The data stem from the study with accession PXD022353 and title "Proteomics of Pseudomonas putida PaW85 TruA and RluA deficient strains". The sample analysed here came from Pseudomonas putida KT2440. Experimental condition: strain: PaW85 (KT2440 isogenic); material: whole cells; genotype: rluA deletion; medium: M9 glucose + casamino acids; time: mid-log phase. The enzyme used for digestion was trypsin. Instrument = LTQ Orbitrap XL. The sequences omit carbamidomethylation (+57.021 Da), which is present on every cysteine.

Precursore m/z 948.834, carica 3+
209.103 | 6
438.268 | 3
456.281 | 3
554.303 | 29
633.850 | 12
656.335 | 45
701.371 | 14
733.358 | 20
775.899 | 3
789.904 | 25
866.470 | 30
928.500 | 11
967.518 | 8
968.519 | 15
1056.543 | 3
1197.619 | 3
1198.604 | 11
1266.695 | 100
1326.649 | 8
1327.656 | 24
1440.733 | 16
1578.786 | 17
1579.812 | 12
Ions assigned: y5 554.303, y6 +F 701.371, y9 +QNL 1056.543, y11 +PL 1266.695, y11(2+) 633.850, b2 +HA 209.103, b8 928.500, b13(2+) 733.358, b14 +I 1578.786, b14(2+) 789.904
Shortlist:
#1 HAVLHNQKDASTYIPLQNLFPGQPR: 0.90
PTMs: none | Molecular formula: C128H198N38O36 | Theoretical neutral mass: 2843.4831 Da | Explained intensity: 57% | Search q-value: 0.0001 | Order taken from the database: H1-A2, V3-K8, D9-Y13, P15-L16, Q17-L19, P21-R25
Probably co-isolated: ATLGLIETETPLPPGETR (2+, m/z 948.01): b5 456.281, y6 656.335, y8 866.470, y9 967.518, y12 1326.649